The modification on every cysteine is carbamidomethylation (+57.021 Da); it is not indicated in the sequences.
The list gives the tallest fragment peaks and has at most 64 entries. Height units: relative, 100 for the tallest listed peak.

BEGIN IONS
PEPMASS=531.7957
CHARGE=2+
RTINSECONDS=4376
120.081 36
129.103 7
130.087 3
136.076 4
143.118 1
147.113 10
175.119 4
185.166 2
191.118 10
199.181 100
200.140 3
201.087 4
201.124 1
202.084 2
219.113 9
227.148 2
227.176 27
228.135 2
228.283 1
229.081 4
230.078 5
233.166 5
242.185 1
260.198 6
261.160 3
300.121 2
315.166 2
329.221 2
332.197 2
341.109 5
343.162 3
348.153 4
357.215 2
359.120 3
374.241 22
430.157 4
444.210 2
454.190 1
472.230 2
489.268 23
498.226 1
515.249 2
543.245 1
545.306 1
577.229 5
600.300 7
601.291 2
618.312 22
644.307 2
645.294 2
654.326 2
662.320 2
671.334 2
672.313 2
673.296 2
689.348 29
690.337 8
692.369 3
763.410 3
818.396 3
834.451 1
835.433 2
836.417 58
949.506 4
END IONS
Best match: LIFAEN(+0.98)NIK
Match confidence: 0.90
Runners-up: LIFAENN(+0.98)IK (prob. 0.10)
Mods: deamidation on N6; Precursor mass error: +1.1 ppm; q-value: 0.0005
Labelled peaks (first sequence): 120.081: imm F, 129.103: y1-H2O, 130.087: y1-NH3, 147.113: y1, 191.118: internal FA-CO, 199.181: a2, 200.140: internal NI-CO, 201.087: internal AE, 202.084: internal N(+0.98)N-CO, 219.113: internal FA, 227.176: b2, 228.135: internal NI, 230.078: internal N(+0.98)N, 233.166: internal IF-CO, 242.185: y2-H2O, 260.198: y2, 261.160: internal IF, 332.197: internal IFA, 341.109: internal EN(+0.98)N-H2O, 343.162: internal N(+0.98)NI, 357.215: y3-NH3, 359.120: internal EN(+0.98)N, 374.241: b3, 430.157: internal AEN(+0.98)N, 489.268: y4, 600.300: y5-H2O, 618.312: y5, 689.348: b6, 836.417: y7, 949.506: y8

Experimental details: The sample was taken from Bombyx mori. Conditions of this sample: material: whole animal; time: pupa, day 3 post-pupation; stage: pupa. For digestion, trypsin was used. Spectra from Orbitrap Exploris 480, fragmentation method HCD.